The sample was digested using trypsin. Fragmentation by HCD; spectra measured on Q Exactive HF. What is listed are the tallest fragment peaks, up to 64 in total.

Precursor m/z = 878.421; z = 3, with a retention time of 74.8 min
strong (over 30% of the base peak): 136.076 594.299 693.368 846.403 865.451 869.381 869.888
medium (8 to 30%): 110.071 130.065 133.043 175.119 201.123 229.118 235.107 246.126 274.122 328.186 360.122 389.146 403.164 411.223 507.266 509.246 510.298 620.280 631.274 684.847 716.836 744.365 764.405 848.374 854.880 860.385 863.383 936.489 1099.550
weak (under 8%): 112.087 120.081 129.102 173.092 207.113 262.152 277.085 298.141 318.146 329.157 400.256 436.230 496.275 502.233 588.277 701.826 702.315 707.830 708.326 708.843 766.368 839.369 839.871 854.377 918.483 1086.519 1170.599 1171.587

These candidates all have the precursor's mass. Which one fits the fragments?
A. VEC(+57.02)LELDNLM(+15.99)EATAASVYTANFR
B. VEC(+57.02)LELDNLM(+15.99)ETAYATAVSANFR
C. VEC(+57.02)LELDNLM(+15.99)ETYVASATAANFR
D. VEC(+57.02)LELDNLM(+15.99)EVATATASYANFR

VEC(+57.02)LELDNLM(+15.99)ETAYATAVSANFR, candidate B.

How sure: 90%
Assignments: 175.119 y1 +R, 436.230 y3 +NF, 507.266 y4 +A, 594.299 y5 +S, 693.368 y6 +V, 764.405 y7 +A, 865.451 y8 +T, 936.489 y9 +A, 1099.550 y10 +Y, 1170.599 y11 +A, 229.118 b2 +VE, 389.146 b3 +C(+57.02), 502.233 b4 +L, 631.274 b5 +E, 744.365 b6 +L, 1086.519 b9 +DNL, 918.483 y9-H2O, 201.123 a2, 173.092 TA internal, 207.113 AY-CO internal, 235.107 AY internal, 246.126 C(+57.02)L-CO internal, 274.122 C(+57.02)L internal, 277.085 M(+15.99)E internal, 403.164 EC(+57.02)L internal, 112.087 imm(R-NH3), 120.081 imm(F), 133.043 imm(C(cam)), 136.076 imm(Y)